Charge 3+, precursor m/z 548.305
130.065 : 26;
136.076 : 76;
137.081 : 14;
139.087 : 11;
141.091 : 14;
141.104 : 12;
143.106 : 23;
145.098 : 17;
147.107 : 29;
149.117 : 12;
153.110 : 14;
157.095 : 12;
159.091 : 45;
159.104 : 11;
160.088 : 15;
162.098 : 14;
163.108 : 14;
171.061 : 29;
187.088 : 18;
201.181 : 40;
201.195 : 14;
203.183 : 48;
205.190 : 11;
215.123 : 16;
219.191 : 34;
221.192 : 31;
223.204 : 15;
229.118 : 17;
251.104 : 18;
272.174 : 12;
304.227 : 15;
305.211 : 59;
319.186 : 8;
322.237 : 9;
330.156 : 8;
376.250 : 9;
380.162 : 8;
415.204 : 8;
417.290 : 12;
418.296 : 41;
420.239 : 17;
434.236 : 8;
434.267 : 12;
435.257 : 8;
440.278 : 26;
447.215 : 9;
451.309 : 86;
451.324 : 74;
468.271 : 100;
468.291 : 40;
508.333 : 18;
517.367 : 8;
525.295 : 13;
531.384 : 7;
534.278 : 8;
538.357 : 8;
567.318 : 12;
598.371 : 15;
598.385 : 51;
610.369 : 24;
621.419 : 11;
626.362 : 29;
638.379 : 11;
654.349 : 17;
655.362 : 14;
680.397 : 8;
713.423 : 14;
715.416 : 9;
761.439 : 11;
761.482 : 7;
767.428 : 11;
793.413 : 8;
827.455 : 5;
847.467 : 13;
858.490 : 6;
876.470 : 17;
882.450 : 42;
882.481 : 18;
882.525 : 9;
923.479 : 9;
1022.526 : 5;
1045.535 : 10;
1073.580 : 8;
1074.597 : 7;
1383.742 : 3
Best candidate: [iTRAQ8plex]-YWLDYFK[iTRAQ8plex], 0.99
Formula: C68[13C]14H115N15[15N]2O18; Calculated mass: 1641.9016 Da; Explained intensity: 33%; Source protein: Neutral cholesterol ester hydrolase 1 (Nceh1, Q8BLF1); Residues: 251-257; Taxon: Mus musculus; Stretches of unproven order: none
Peak labels:
| m/z | ion |
|---|---|
| 451.324 | y1 +K[iTRAQ8plex] |
| 598.385 | y2 +F |
| 761.439 | y3 +Y |
| 876.470 | y4 +D |
| 468.271 | b1 +[iTRAQ8plex]-Y |
| 654.349 | b2 +W |
| 767.428 | b3 +L |
| 882.481 | b4 +D |
| 1045.535 | b5 +Y |
| 440.278 | a1 |
| 626.362 | a2 |
| 136.076 | imm Y |
| 159.091 | imm W |
| 305.211 | whole tag |
| 137.081 | imm Y isotope |

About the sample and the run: The sample is from Mus musculus. The sample: material: cultured fibroblast cells; time: 24 h treatment; medium: DMEM with 10% fetal bovine serum; mixed in run: normal NIH-3T3 and Ras-transformed NIH-3T3 cells treated with vehicle (DMSO), geldanamycin, PU-H71 or pochoxime A. Digested with trypsin. Instrument used: TripleTOF 5600.